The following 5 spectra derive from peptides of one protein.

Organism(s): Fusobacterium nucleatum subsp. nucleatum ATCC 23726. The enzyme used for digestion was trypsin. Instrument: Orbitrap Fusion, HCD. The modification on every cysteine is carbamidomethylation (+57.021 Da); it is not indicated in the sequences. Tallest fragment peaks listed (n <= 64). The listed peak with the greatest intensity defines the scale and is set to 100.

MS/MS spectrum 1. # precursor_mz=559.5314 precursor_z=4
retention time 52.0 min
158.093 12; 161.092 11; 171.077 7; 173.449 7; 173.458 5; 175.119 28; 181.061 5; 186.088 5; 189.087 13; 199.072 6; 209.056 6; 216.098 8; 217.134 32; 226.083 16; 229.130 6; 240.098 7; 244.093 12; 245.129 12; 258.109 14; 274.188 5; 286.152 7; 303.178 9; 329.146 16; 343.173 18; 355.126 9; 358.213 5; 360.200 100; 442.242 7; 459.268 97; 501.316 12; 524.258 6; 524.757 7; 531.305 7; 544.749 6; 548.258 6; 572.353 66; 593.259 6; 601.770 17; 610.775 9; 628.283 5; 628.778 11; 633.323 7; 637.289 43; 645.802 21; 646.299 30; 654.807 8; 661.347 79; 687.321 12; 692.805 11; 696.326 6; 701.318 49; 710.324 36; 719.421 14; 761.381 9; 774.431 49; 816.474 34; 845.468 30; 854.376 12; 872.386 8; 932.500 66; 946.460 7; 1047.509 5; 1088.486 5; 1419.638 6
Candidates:
#1 ENETNAGRPHNAQPFLVGGAR: almost certain
What each peak is:
158.093 12 "y1-NH3"; 161.092 11 "unknown"; 171.077 7 "unknown"; 173.449 7 "unknown"; 173.458 5 "unknown"; 175.119 28 "y1"; 181.061 5 "unknown"; 186.088 5 "int. NA"; 189.087 13 "unknown"; 199.072 6 "unknown"; 209.056 6 "unknown"; 216.098 8 "a2"; 217.134 32 "int. PF-CO"; 226.083 16 "b2-H2O"; 229.130 6 "y2-NH3"; 240.098 7 "unknown"; 244.093 12 "b2"; 245.129 12 "int. PF"; 258.109 14 "unknown"; 274.188 5 "unknown"; 286.152 7 "y3-NH3"; 303.178 9 "y3"; 329.146 16 "unknown"; 343.173 18 "y4-NH3"; 355.126 9 "b3-H2O"; 358.213 5 "int. PFL"; 360.200 100 "y4"; 442.242 7 "y5-NH3"; 459.268 97 "y5"; 501.316 12 "unknown"; 524.258 6 "unknown"; 524.757 7 "unknown"; 531.305 7 "unknown"; 544.749 6 "b10-H2O++"; 548.258 6 "int. PHNAQ"; 572.353 66 "y6"; 593.259 6 "unknown"; 601.770 17 "b11-H2O++"; 610.775 9 "b11++"; 628.283 5 "unknown"; 628.778 11 "unknown"; 633.323 7 "unknown"; 637.289 43 "b12-H2O++"; 645.802 21 "unknown"; 646.299 30 "b12++"; 654.807 8 "unknown"; 661.347 79 "unknown"; 687.321 12 "unknown"; 692.805 11 "unknown"; 696.326 6 "unknown"; 701.318 49 "b13-H2O++"; 710.324 36 "b13++"; 719.421 14 "y7"; 761.381 9 "unknown"; 774.431 49 "unknown"; 816.474 34 "y8"; 845.468 30 "unknown"; 854.376 12 "b8-H2O"; 872.386 8 "b8"; 932.500 66 "unknown"; 946.460 7 "unknown"; 1047.509 5 "unknown"; 1088.486 5 "b10-H2O"; 1419.638 6 "b13"

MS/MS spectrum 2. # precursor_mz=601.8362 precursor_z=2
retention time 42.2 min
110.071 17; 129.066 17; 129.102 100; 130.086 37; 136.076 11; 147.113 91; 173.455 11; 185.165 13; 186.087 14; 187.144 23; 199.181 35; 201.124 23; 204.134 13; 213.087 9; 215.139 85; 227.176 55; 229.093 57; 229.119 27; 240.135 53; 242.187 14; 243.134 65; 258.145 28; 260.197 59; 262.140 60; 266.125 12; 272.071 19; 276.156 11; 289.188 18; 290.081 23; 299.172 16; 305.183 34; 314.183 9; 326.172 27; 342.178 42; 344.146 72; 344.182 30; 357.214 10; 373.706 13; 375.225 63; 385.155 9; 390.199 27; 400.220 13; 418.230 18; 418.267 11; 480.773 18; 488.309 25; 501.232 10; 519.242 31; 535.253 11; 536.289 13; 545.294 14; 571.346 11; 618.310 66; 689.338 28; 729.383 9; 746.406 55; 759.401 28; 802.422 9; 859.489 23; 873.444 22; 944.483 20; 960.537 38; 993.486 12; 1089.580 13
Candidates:
#1 IETLKVENEK: almost certain
What each peak is:
110.071 17 "unknown"; 129.066 17 "unknown"; 129.102 100 "y1-H2O"; 130.086 37 "y1-NH3"; 136.076 11 "unknown"; 147.113 91 "y1"; 173.455 11 "unknown"; 185.165 13 "unknown"; 186.087 14 "unknown"; 187.144 23 "unknown"; 199.181 35 "unknown"; 201.124 23 "unknown"; 204.134 13 "unknown"; 213.087 9 "unknown"; 215.139 85 "a2"; 227.176 55 "unknown"; 229.093 57 "unknown"; 229.119 27 "unknown"; 240.135 53 "unknown"; 242.187 14 "unknown"; 243.134 65 "b2"; 258.145 28 "y2-H2O"; 260.197 59 "unknown"; 262.140 60 "unknown"; 266.125 12 "unknown"; 272.071 19 "unknown"; 276.156 11 "y2"; 289.188 18 "unknown"; 290.081 23 "unknown"; 299.172 16 "unknown"; 305.183 34 "unknown"; 314.183 9 "unknown"; 326.172 27 "b3-H2O"; 342.178 42 "unknown"; 344.146 72 "unknown"; 344.182 30 "b3"; 357.214 10 "int. KVE"; 373.706 13 "y6++"; 375.225 63 "unknown"; 385.155 9 "unknown"; 390.199 27 "y3"; 400.220 13 "unknown"; 418.230 18 "unknown"; 418.267 11 "unknown"; 480.773 18 "y8++"; 488.309 25 "unknown"; 501.232 10 "y4-H2O"; 519.242 31 "y4"; 535.253 11 "unknown"; 536.289 13 "y9-H2O++"; 545.294 14 "y9++"; 571.346 11 "unknown"; 618.310 66 "y5"; 689.338 28 "unknown"; 729.383 9 "y6-NH3"; 746.406 55 "y6"; 759.401 28 "unknown"; 802.422 9 "unknown"; 859.489 23 "y7"; 873.444 22 "unknown"; 944.483 20 "unknown"; 960.537 38 "y8"; 993.486 12 "unknown"; 1089.580 13 "y9"

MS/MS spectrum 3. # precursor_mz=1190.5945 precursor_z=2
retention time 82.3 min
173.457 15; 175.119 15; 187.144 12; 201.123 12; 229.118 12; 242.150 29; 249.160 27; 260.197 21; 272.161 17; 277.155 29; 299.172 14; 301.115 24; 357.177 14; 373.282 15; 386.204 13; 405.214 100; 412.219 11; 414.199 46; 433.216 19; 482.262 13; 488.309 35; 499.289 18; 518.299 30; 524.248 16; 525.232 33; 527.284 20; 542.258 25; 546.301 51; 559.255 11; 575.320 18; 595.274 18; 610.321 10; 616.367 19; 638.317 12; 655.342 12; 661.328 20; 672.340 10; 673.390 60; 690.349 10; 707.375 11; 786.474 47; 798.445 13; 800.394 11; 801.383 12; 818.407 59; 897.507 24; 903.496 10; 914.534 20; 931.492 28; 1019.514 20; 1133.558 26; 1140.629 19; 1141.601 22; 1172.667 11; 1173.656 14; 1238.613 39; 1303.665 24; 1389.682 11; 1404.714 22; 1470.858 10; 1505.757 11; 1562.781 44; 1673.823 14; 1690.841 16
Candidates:
#1 TIGM[Oxidation]SALQGTTGLNSGTIDLSGNR: almost certain
What each peak is:
173.457 15 "unknown"; 175.119 15 "y1"; 187.144 12 "a2"; 201.123 12 "unknown"; 229.118 12 "unknown"; 242.150 29 "unknown"; 249.160 27 "unknown"; 260.197 21 "unknown"; 272.161 17 "b3"; 277.155 29 "unknown"; 299.172 14 "int. LQG"; 301.115 24 "unknown"; 357.177 14 "unknown"; 373.282 15 "unknown"; 386.204 13 "int. TGLN"; 405.214 100 "unknown"; 412.219 11 "unknown"; 414.199 46 "unknown"; 433.216 19 "y4"; 482.262 13 "unknown"; 488.309 35 "unknown"; 499.289 18 "unknown"; 518.299 30 "unknown"; 524.248 16 "unknown"; 525.232 33 "unknown"; 527.284 20 "unknown"; 542.258 25 "unknown"; 546.301 51 "y5"; 559.255 11 "b6-H2O"; 575.320 18 "unknown"; 595.274 18 "unknown"; 610.321 10 "unknown"; 616.367 19 "unknown"; 638.317 12 "unknown"; 655.342 12 "unknown"; 661.328 20 "y6"; 672.340 10 "b7-H2O"; 673.390 60 "unknown"; 690.349 10 "b7"; 707.375 11 "unknown"; 786.474 47 "unknown"; 798.445 13 "unknown"; 800.394 11 "b8-H2O"; 801.383 12 "b8-NH3"; 818.407 59 "b8"; 897.507 24 "unknown"; 903.496 10 "unknown"; 914.534 20 "unknown"; 931.492 28 "unknown"; 1019.514 20 "y10"; 1133.558 26 "y11"; 1140.629 19 "unknown"; 1141.601 22 "unknown"; 1172.667 11 "unknown"; 1173.656 14 "unknown"; 1238.613 39 "unknown"; 1303.665 24 "y13"; 1389.682 11 "unknown"; 1404.714 22 "y14"; 1470.858 10 "unknown"; 1505.757 11 "y15"; 1562.781 44 "y16"; 1673.823 14 "y17-NH3"; 1690.841 16 "y17"

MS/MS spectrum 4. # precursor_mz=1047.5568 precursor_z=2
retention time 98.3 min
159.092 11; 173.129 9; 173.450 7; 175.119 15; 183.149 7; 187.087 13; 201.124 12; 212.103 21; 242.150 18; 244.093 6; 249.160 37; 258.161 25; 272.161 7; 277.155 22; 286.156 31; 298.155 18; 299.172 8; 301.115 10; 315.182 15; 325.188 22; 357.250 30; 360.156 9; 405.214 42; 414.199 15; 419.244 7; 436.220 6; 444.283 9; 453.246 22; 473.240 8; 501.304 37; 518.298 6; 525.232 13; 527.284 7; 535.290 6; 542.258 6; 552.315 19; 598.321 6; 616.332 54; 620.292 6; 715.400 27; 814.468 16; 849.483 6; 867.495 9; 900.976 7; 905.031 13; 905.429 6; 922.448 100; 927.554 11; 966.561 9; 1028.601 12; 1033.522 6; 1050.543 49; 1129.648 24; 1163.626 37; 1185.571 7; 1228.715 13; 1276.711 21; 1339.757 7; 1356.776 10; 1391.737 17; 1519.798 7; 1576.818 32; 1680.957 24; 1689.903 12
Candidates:
#1 YIQLGQDIIKPYNEMIR: almost certain
What each peak is:
159.092 11 "unknown"; 173.129 9 "unknown"; 173.450 7 "unknown"; 175.119 15 "y1"; 183.149 7 "unknown"; 187.087 13 "unknown"; 201.124 12 "unknown"; 212.103 21 "unknown"; 242.150 18 "unknown"; 244.093 6 "unknown"; 249.160 37 "a2"; 258.161 25 "unknown"; 272.161 7 "unknown"; 277.155 22 "b2"; 286.156 31 "unknown"; 298.155 18 "unknown"; 299.172 8 "int. QLG"; 301.115 10 "int. GQD"; 315.182 15 "unknown"; 325.188 22 "unknown"; 357.250 30 "unknown"; 360.156 9 "unknown"; 405.214 42 "b3"; 414.199 15 "int. LGQD"; 419.244 7 "y3"; 436.220 6 "unknown"; 444.283 9 "unknown"; 453.246 22 "unknown"; 473.240 8 "unknown"; 501.304 37 "unknown"; 518.298 6 "b4"; 525.232 13 "unknown"; 527.284 7 "unknown"; 535.290 6 "unknown"; 542.258 6 "unknown"; 552.315 19 "unknown"; 598.321 6 "unknown"; 616.332 54 "unknown"; 620.292 6 "unknown"; 715.400 27 "unknown"; 814.468 16 "unknown"; 849.483 6 "unknown"; 867.495 9 "unknown"; 900.976 7 "y15-NH3++"; 905.031 13 "unknown"; 905.429 6 "y7-NH3"; 922.448 100 "y7"; 927.554 11 "unknown"; 966.561 9 "unknown"; 1028.601 12 "unknown"; 1033.522 6 "y8-NH3"; 1050.543 49 "y8"; 1129.648 24 "unknown"; 1163.626 37 "y9"; 1185.571 7 "unknown"; 1228.715 13 "unknown"; 1276.711 21 "y10"; 1339.757 7 "unknown"; 1356.776 10 "unknown"; 1391.737 17 "y11"; 1519.798 7 "y12"; 1576.818 32 "y13"; 1680.957 24 "unknown"; 1689.903 12 "y14"

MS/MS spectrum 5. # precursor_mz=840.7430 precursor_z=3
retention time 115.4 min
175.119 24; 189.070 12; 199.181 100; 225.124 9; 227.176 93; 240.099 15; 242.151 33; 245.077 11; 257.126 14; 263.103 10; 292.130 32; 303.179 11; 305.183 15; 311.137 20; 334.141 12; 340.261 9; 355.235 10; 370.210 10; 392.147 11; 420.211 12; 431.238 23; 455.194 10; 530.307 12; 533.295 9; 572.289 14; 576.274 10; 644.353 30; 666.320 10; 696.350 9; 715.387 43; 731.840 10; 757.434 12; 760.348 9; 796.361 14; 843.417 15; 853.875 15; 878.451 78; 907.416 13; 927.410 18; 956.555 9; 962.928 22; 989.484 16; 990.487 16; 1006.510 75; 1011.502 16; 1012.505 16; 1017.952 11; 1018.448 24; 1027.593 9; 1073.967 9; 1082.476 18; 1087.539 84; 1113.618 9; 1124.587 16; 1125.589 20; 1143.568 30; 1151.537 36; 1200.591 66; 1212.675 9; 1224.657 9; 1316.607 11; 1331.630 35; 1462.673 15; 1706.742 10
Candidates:
#1 ILLQQAFDEMMGHQYANVQQR: almost certain
What each peak is:
175.119 24 "y1"; 189.070 12 "int. MG"; 199.181 100 "a2"; 225.124 9 "unknown"; 227.176 93 "b2"; 240.099 15 "unknown"; 242.151 33 "int. LQ"; 245.077 11 "int. DE"; 257.126 14 "int. QQ"; 263.103 10 "int. FD"; 292.130 32 "int. QY"; 303.179 11 "y2"; 305.183 15 "unknown"; 311.137 20 "unknown"; 334.141 12 "int. AFD"; 340.261 9 "b3"; 355.235 10 "int. LLQ"; 370.210 10 "int. LQQ"; 392.147 11 "int. FDE"; 420.211 12 "unknown"; 431.238 23 "y3"; 455.194 10 "unknown"; 530.307 12 "y4"; 533.295 9 "unknown"; 572.289 14 "y9++"; 576.274 10 "unknown"; 644.353 30 "y5"; 666.320 10 "y11++"; 696.350 9 "unknown"; 715.387 43 "y6"; 731.840 10 "y12++"; 757.434 12 "unknown"; 760.348 9 "unknown"; 796.361 14 "y13++"; 843.417 15 "unknown"; 853.875 15 "y14++"; 878.451 78 "y7"; 907.416 13 "unknown"; 927.410 18 "y15++"; 956.555 9 "unknown"; 962.928 22 "y16++"; 989.484 16 "y8-NH3"; 990.487 16 "y8-NH3 isotope"; 1006.510 75 "y8"; 1011.502 16 "unknown"; 1012.505 16 "unknown"; 1017.952 11 "y17-H2O++"; 1018.448 24 "y17-NH3++"; 1027.593 9 "unknown"; 1073.967 9 "unknown"; 1082.476 18 "y18-NH3++"; 1087.539 84 "unknown"; 1113.618 9 "unknown"; 1124.587 16 "unknown"; 1125.589 20 "unknown"; 1143.568 30 "y9"; 1151.537 36 "unknown"; 1200.591 66 "y10"; 1212.675 9 "unknown"; 1224.657 9 "unknown"; 1316.607 11 "unknown"; 1331.630 35 "y11"; 1462.673 15 "y12"; 1706.742 10 "y14"

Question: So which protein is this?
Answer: Autotransporter beta-domain protein (HMPREF0397_1283, D5RDJ8).